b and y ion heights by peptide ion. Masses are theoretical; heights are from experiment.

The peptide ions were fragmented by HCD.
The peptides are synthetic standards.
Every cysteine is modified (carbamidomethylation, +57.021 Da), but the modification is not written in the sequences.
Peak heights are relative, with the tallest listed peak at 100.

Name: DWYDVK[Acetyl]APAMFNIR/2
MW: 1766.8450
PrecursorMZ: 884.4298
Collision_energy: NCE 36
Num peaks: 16
175.119 12 y1
288.203 4 y2
302.114 56 b2
402.246 3 y3
465.177 8 b3
549.314 7 y4
580.204 13 b4
679.272 1 b5
680.355 4 y5
751.392 4 y6
848.445 100 y7
919.482 62 y8
1089.587 64 y9
1188.656 19 y10
1303.683 24 y11
1466.746 4 y12

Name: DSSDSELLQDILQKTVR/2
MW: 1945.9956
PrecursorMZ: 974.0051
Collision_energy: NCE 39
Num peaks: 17
175.119 48 y1
203.066 53 b2
274.187 14 y2
290.098 19 b3
375.235 29 y3
405.125 15 b4
492.157 11 b5
503.330 31 y4
621.200 16 b6
631.389 45 y5
734.284 12 b7
744.473 41 y6
857.557 81 y7
972.584 71 y8
1100.642 100 y9
1213.726 96 y10
1326.810 39 y11

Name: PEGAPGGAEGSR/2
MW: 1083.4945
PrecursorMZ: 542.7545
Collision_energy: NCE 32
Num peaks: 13
175.119 2 y1
227.103 21 b2
284.124 28 b3
319.172 5 y3
355.161 34 b4
365.678 14 y8²⁺
452.214 1 b5
576.274 3 y6
633.295 6 y7
730.348 100 y8
801.385 4 y9
858.406 38 y10
987.449 15 y11

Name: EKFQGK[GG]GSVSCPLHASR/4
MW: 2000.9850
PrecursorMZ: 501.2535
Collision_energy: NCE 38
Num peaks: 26
175.119 13 y1
195.115 3 y5³⁺
203.110 1 b3²⁺
235.627 18 y4²⁺
258.145 4 b2
262.151 9 y2
292.169 2 y5²⁺
297.156 6 b7³⁺
333.188 29 y3
340.696 23 y6²⁺
388.200 4 b10³⁺
405.213 8 b3
420.711 12 y7²⁺
464.227 19 y8²⁺
470.247 56 y4
513.761 5 y9²⁺
533.272 2 b4
557.277 5 y10²⁺
583.331 15 y5
585.788 14 y11²⁺
680.384 100 y6
735.368 2 y13²⁺
840.414 17 y7
927.447 34 y8
1026.515 2 y9
1170.568 4 y11

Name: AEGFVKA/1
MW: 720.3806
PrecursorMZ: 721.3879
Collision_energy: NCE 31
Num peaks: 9
201.087 36 b2
218.150 100 y2
258.108 62 b3
317.218 41 y3
405.177 94 b4
464.287 8 y4
504.245 24 b5
521.308 32 y5
650.351 11 y6

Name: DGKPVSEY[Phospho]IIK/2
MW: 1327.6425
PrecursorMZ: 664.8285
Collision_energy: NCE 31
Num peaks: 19
147.113 9 y1
260.197 5 y2
301.151 7 b3
398.203 2 b4
478.692 1 b8²⁺
497.272 4 b5
514.757 15 y8²⁺
578.804 6 y9²⁺
584.304 1 b6
607.315 7 y10²⁺
616.311 5 y4
713.346 2 b7
745.353 4 y5
832.385 17 y6
931.454 6 y7
956.376 6 b8
1028.506 100 y8
1069.460 6 b9
1182.544 2 b10